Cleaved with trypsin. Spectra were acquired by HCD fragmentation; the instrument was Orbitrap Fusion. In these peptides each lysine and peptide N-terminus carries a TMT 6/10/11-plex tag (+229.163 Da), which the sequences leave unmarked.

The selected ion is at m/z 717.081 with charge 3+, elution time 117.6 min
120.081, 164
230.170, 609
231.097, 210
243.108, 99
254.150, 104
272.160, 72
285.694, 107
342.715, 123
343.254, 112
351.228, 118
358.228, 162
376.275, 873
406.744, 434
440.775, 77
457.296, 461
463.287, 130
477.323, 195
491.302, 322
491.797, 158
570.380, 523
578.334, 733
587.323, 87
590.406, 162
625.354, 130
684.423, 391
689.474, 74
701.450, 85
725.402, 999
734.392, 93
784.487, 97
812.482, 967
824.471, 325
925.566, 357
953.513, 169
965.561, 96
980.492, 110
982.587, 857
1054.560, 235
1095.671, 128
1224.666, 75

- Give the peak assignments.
  y4: 725.402
b5: 812.482
y1: 376.275
b7: 982.587
y3: 578.334
intact tag: 230.170
b3: 570.380
b2: 457.296
b4: 684.423
b6: 925.566
y5: 824.471
y2: 491.302
y7: 1054.560
int(TE): 231.097
y6: 953.513
immonium F: 120.081
b1: 358.228
b8: 1095.671
int(GIT-H2O): 254.150
int(NQ): 243.108
a5: 784.487
b7-NH3: 965.561
y9: 1224.666
int(GIT): 272.160

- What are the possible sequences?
  QVLNQLGITEVFSDK [99%]

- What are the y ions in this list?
  y1, y2, y3, y4, y5, y6, y7 and y9.

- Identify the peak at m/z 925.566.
  What appears at m/z 925.566 is b6, namely the first 6 residues (QVLNQL), charge 1+.